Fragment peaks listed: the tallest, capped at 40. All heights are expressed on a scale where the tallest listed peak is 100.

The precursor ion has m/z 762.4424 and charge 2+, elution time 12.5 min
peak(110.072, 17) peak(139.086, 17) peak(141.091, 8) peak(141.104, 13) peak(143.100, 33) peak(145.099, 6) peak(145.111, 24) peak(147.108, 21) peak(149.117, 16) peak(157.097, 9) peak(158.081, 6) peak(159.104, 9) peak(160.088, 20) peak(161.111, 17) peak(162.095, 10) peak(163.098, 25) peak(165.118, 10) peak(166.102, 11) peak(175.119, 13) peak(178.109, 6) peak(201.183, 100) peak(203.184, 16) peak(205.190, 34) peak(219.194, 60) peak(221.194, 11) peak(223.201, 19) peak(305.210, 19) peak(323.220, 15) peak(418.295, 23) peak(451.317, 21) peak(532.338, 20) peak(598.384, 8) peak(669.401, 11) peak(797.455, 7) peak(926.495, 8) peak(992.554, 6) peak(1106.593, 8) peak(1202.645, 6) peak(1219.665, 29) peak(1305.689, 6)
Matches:
* [+304.2054]-LNHQEFK[+304.2054] | 0.99
Mods: an iTRAQ 8-plex tag on the N-terminus and an iTRAQ 8-plex tag on K7
Theoretical neutral mass: 1522.8717 Da
Precursor mass error: -1.0 ppm
Explained intensity: 20%
Neutral mass: 1522.870 Da
Fragment matches:
451.317,y1
598.384,y2
1106.593,y6
418.295,b1
532.338,b2
669.401,b3
797.455,b4
926.495,b5
110.072,H immonium
305.210,tag ion

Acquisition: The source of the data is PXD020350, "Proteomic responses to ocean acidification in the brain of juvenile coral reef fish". Derived from Acanthochromis polyacanthus. Sample conditions: material: whole brain; time: juvenile, 5 weeks old; extract: protein, tryptic peptides, SCX fractionated; mixed channels: control and elevated CO2 (short-term, long-term, inter-generational) for sensitive and tolerant parental phenotypes. The proteins underwent trypsin digestion. These spectra were measured on Q Exactive HF.